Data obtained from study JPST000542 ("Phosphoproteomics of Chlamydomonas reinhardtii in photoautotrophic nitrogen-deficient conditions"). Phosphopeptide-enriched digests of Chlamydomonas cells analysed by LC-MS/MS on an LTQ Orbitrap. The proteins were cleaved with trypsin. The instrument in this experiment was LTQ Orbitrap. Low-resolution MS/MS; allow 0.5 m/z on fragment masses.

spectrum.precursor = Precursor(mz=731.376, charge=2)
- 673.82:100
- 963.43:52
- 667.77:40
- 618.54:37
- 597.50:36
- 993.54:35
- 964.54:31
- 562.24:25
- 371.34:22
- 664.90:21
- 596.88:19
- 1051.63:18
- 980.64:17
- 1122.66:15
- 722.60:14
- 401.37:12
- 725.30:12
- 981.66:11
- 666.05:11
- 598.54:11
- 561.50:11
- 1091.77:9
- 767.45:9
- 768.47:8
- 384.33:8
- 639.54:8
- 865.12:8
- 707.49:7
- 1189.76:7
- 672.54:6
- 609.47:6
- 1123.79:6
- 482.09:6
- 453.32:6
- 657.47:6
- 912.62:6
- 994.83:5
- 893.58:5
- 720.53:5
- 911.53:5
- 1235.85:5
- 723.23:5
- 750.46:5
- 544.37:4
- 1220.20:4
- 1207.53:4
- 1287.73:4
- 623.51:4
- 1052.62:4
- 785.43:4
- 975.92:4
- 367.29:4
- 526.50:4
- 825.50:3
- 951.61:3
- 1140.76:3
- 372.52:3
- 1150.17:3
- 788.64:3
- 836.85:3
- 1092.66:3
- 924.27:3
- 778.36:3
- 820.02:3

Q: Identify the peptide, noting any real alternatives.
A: KLAAS[+79.9663]GEKPEPVR, almost certain

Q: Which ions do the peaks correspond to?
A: 367.29 is b4-NH3, 371.34 is y3, 372.52 is y3 M+1, 384.33 is b4, 453.32 is b5-H3PO4, 562.24 is y11-H3PO4++, 597.50 is y5, 598.54 is y5 M+1, 618.54 is y12-H3PO4++, 639.54 is b7-H3PO4, 667.77 is y12++, 707.49 is y6-H2O, 722.60 is parent-H2O++, 725.30 is y6, 767.45 is b8-H3PO4, 893.58 is y8-H2O, 911.53 is y8, 980.64 is y9-H3PO4, 981.66 is y9-H3PO4 M+1, 993.54 is b10-H3PO4, 1051.63 is y10-H3PO4, 1052.62 is y10-H3PO4 M+1, 1091.77 is b10, 1092.66 is b10 M+1, 1122.66 is y11-H3PO4, 1123.79 is y11-H3PO4 M+1, 1189.76 is b12-H3PO4, 1235.85 is y12-H3PO4, 1287.73 is b12